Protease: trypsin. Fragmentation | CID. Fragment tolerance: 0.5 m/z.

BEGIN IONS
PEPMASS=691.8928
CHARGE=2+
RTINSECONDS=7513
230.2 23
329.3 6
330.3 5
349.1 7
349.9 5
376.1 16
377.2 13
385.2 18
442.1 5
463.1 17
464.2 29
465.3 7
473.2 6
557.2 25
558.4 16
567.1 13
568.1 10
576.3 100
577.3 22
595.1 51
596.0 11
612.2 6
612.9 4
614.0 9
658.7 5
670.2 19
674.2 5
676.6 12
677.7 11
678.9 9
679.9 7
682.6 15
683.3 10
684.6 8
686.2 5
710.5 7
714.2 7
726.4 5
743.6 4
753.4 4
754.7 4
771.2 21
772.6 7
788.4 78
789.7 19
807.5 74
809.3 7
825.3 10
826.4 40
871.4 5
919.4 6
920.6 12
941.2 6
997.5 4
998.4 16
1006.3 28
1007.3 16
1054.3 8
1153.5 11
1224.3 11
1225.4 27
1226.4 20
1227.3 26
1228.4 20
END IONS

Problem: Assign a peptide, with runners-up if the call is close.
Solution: [+229.1629]-FSMPDLSK[+229.1629]
Probability: 0.99

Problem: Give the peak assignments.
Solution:
349.1 → a1
376.1 → y1
463.1 → y2
464.2 → b2
465.3 → b2 isotope
567.1 → a3
576.3 → y3
595.1 → b3
596.0 → b3 isotope
682.6 → prec-H2O++
788.4 → y5
807.5 → b5
919.4 → y6
920.6 → b6
1006.3 → y7

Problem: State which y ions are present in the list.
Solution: y1, y2, y3, y5, y6 and y7.